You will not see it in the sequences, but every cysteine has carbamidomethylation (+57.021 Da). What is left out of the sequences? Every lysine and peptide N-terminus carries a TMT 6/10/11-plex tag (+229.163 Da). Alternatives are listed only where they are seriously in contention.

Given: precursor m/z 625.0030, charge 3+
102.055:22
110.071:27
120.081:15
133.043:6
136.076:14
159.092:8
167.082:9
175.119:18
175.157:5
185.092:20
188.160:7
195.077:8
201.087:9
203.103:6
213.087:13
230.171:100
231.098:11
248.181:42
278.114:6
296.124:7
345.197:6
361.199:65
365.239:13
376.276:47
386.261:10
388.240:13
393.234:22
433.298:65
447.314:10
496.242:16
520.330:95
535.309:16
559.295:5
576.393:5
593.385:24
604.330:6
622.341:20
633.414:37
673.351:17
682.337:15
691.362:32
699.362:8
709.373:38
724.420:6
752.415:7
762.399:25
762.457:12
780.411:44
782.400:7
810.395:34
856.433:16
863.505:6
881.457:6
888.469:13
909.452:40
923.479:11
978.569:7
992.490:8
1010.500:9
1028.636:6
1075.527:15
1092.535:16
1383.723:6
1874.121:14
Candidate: SAFSSAETTELSGK
Assignment confidence: 99%
Theoretical neutral mass: 1871.9882 Da | Error: -0.6 ppm | Backbone bonds with an ion: 12 of 13 | From protein: Dehydrogenase/reductase SDR family member 1 (DHRS1, Q96LJ7) | Residues: 221-234 | Precursor neutral mass: 1871.987 Da
Matched peaks: 376.276 is y1, 433.298 is y2, 520.330 is y3, 633.414 is y4, 762.457 is y5, 863.505 is y6, 388.240 is b2, 535.309 is b3, 622.341 is b4, 709.373 is b5, 780.411 is b6, 909.452 is b7, 1010.500 is b8, 604.330 is b4-H2O, 691.362 is b5-H2O, 762.399 is b6-H2O, 992.490 is b8-H2O, 752.415 is a6, 881.457 is a7, 185.092 is int(TT-H2O), 201.087 is int(AE), 203.103 is int(TT), 213.087 is int(ET-H2O), 231.098 is int(ET), 102.055 is imm(E), 120.081 is imm(F), 230.171 is whole tag

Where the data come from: The sample analysed here came from Homo sapiens. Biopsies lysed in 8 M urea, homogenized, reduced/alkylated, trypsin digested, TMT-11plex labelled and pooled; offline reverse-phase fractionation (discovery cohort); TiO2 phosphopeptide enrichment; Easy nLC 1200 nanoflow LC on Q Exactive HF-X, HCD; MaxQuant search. Recorded for this sample: material: esophageal biopsy; multiplexed: Barrett's esophagus, paired adjacent normal and non-Barrett's control biopsies. The proteins underwent trypsin digestion. These spectra were measured on Q Exactive HF-X. The software merged each recognised isotope cluster into one peak at charge 1.